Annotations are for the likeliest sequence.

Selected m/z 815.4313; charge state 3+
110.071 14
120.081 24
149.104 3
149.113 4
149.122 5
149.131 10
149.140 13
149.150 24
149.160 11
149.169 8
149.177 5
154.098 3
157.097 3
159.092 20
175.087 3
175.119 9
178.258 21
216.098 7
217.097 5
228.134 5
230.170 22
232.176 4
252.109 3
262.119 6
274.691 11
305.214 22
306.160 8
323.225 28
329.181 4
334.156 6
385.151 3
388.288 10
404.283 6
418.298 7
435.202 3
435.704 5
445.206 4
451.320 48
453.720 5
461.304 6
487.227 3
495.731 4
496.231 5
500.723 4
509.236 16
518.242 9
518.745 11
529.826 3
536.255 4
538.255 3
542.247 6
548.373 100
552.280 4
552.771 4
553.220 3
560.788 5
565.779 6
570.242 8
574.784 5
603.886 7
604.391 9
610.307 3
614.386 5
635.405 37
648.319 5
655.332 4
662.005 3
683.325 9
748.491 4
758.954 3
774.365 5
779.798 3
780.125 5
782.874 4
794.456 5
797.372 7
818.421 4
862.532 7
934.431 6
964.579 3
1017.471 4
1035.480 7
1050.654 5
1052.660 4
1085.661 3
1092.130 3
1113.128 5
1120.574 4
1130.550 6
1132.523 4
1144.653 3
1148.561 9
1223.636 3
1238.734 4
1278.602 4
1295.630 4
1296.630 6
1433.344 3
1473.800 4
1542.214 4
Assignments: 451.320 y1, 548.373 y2, 274.691 y2^2+, 635.405 y3, 748.491 y4, 862.532 y5, 262.119 b2, 570.242 b6, 683.325 b7, 797.372 b8, 934.431 b9, 1035.480 b10, 518.242 b10^2+, 1148.561 b11, 574.784 b11^2+, 1295.630 b12, 648.319 b12^2+, 553.220 b6-NH3, 1017.471 b10-H2O, 509.236 b10-H2O^2+, 1130.550 b11-H2O, 565.779 b11-H2O^2+, 1278.602 b12-NH3, 782.874 b14-H2O^2+, 542.247 a6, 655.332 a7, 1120.574 a11, 216.098 int(TN), 228.134 int(IN), 252.109 int(NH), 306.160 int(FW-CO), 329.181 int(TNL), 334.156 int(FW), 435.202 int(FWT), 110.071 immonium H, 120.081 immonium F, 159.092 immonium W, 305.214 tag ion, 518.745 b10^2+ isotope, 1296.630 b12 isotope
Likeliest peptide: FNGGGHINHTIFWTNLSPK(+304.21) (confident)
Formula: C107[13C]7H167N29[15N]2O29 | Theoretical neutral mass: 2443.2722 Da | Mass error: -0.0 ppm | Matched intensity: 56% | Backbone bonds with an ion: 13 of 18 | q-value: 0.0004 | From protein: Superoxide dismutase [Mn], mitochondrial (Sod2, P09671) | Protein positions: 90-108 | Protein's organism: Mus musculus | Observed mass: 2443.272 Da

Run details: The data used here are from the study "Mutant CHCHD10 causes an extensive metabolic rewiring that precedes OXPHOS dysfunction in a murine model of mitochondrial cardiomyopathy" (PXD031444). Origin (species): Mus musculus. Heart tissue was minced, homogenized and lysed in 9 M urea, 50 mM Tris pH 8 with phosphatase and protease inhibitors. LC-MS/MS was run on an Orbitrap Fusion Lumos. Sample conditions: material: heart. Digestion protease: trypsin. Mass spectrometer Orbitrap Fusion Lumos, fragmentation HCD.